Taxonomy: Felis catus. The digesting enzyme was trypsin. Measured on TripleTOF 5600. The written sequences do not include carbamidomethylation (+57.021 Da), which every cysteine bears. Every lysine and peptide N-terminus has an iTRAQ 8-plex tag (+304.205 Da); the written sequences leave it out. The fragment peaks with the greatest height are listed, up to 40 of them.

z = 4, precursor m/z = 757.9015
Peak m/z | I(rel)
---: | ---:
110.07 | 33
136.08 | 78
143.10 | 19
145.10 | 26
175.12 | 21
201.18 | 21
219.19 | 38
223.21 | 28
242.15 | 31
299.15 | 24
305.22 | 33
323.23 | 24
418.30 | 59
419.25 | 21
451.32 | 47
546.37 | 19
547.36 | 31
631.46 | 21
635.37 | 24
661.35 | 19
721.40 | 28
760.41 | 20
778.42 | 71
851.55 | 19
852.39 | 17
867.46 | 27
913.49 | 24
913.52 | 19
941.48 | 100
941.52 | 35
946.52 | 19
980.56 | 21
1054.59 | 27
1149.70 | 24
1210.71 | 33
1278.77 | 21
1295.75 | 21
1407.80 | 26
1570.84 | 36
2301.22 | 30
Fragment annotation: {"y1 +R": 175.12, "y3 +PF": 419.25, "y4 +K": 851.55, "y5 +E": 980.56, "y8 +QGL": 1278.77, "y9 +E": 1407.80, "y10 +Y": 1570.84, "y11 2+ +Y": 867.46, "b1 +L": 418.30, "b4 +TDS": 721.40, "b5 +G": 778.42, "b6 +Y": 941.48, "b7 +L": 1054.59, "b5-H2O": 760.41, "internal LQ": 242.15, "immonium Y": 136.08}
Hits:
* LTDSGYLQLYYEQGLEKPFR 90%
Backbone bonds with an ion: 13 of 19
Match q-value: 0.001
Source protein: Stonin-2 (STON2, A0ABI7Y2U7)
Residues: 537-556
Measured neutral mass: 3027.577 Da